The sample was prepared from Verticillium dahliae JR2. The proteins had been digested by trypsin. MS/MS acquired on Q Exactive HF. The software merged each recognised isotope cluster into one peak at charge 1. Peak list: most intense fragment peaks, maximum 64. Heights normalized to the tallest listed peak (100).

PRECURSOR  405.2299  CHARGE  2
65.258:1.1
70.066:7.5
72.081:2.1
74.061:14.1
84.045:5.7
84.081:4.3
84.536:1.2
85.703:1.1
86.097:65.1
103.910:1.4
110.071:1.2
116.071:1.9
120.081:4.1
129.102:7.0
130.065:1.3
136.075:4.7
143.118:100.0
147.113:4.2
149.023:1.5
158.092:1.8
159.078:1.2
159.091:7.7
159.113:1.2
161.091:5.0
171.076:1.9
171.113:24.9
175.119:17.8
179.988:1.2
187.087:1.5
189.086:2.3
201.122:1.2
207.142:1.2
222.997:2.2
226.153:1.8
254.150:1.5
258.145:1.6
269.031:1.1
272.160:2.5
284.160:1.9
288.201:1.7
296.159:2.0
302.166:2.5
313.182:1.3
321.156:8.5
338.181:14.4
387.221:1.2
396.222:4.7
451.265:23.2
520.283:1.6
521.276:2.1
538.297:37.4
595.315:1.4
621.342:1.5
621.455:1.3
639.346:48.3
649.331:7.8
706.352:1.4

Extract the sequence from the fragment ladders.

The neutral mass of the precursor (m/z 405.2299, 2+) is 808.445 Da.

y series, C-terminal end first, starting from the mass of water plus a proton (19.018):
y1 175.119: +156.101 = R
y2 338.181: +163.062 = Y
y3 451.265: +113.084 = L/I
y4 538.297: +87.032 = S
y5 639.346: +101.049 = T
From the end of the y ladder to the whole peptide (MH+): 170.11 = a gap that could be A + V, or G + L/I

b series, N-terminal residue first, counted from a proton (1.007):
b2 171.113: +170.106 = a gap that could be A + V, or G + L/I
b3 272.160: +101.047 = T

Combined: {170.106}TSLYR. These steps give only the mass of each gap. Mass does not tell L from I, so L stands for either.

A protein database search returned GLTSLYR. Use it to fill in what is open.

170.106 Da is GL, whose residues add up to 170.106.
Peptide mass: 808.444 Da (calculated).

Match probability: 0.99
Peak annotations: y1 at 175.119, y2 at 338.181, y3 at 451.265, y4 at 538.297, y5 at 639.346, b2 at 171.113, b3 at 272.160, y1-17 at 158.092, y2-17 at 321.156, y4-18 at 520.283, y4-17 at 521.276, b3-18 at 254.150, a2 at 143.118, parent-18^2 at 396.222, internal TS-28 at 161.091, internal TS-18 at 171.076, internal TS at 189.086, internal SL at 201.122, T immonium at 74.061, L/I immonium at 86.097, Y immonium at 136.075